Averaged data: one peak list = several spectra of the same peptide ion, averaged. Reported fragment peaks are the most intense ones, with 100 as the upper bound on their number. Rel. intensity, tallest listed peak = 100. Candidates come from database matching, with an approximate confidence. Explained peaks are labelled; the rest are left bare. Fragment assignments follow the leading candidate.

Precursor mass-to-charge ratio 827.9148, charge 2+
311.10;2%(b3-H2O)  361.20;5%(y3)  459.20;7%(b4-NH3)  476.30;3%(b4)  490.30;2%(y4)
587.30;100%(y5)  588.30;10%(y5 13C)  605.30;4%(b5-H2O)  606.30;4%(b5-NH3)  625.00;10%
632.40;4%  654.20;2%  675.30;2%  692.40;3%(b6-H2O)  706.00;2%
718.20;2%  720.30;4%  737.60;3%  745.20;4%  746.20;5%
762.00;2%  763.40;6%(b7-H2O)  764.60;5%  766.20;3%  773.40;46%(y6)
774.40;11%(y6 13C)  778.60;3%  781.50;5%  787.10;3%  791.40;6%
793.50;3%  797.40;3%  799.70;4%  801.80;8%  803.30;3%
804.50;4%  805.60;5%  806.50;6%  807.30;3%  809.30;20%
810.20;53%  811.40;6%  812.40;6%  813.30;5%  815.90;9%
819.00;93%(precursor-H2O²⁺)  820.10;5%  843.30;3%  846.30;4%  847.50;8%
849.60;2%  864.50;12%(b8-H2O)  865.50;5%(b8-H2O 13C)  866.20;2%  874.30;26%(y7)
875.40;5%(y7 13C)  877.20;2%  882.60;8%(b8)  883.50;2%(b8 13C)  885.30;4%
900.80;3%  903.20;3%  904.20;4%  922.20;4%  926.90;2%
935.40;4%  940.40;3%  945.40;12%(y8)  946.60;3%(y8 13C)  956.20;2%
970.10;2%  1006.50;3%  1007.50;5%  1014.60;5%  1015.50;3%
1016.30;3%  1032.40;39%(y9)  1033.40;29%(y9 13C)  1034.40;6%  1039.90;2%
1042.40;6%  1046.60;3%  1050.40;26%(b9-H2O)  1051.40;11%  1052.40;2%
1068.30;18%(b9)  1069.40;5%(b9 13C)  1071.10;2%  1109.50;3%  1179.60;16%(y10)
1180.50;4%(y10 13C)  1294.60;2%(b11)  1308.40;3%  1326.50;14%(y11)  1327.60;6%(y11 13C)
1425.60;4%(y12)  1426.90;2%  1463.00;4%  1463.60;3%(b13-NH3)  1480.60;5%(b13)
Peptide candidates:
  QTVFFSATWPESVR 0.99
Formula: C77H111N19O22; Intensity explained: 63%; Order not fixed by the main ion series: Q1-T2, S12-V13

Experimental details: Species sampled: Schizosaccharomyces pombe. Fragmentation by CID. Fragment masses are of low resolution, good to about 0.5 m/z.